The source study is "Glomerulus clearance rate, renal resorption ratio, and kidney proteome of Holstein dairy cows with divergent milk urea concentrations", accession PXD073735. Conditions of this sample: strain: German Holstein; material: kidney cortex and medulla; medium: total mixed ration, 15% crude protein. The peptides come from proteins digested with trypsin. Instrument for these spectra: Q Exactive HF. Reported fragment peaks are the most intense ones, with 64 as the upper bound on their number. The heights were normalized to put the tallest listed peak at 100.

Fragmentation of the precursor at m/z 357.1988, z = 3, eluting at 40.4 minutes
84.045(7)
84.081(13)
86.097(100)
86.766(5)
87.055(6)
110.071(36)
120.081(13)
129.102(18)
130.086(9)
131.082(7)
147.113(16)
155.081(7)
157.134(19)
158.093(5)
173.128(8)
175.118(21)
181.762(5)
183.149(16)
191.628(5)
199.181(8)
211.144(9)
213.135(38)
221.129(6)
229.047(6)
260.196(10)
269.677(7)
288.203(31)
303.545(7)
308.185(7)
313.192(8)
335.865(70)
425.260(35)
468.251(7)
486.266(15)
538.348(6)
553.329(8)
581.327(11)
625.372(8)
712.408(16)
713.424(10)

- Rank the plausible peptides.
  - M(ox)PLSSIHLR - firm, 99%

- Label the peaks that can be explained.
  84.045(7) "?"
84.081(13) "?"
86.097(100) "L/I immonium"
86.766(5) "?"
87.055(6) "?"
110.071(36) "H immonium"
120.081(13) "?"
129.102(18) "?"
130.086(9) "?"
131.082(7) "?"
147.113(16) "?"
155.081(7) "?"
157.134(19) "?"
158.093(5) "y1-NH3"
173.128(8) "?"
175.118(21) "y1"
181.762(5) "?"
183.149(16) "int. PL-CO"
191.628(5) "?"
199.181(8) "?"
211.144(9) "int. PL"
213.135(38) "y3(2+)"
221.129(6) "?"
229.047(6) "?"
260.196(10) "?"
269.677(7) "y4(2+)"
288.203(31) "y2"
303.545(7) "?"
308.185(7) "y8(3+)"
313.192(8) "y5(2+)"
335.865(70) "parent-CH4SO(3+)"
425.260(35) "y3"
468.251(7) "?"
486.266(15) "?"
538.348(6) "y4"
553.329(8) "?"
581.327(11) "b6-CH4SO"
625.372(8) "y5"
712.408(16) "y6"
713.424(10) "?"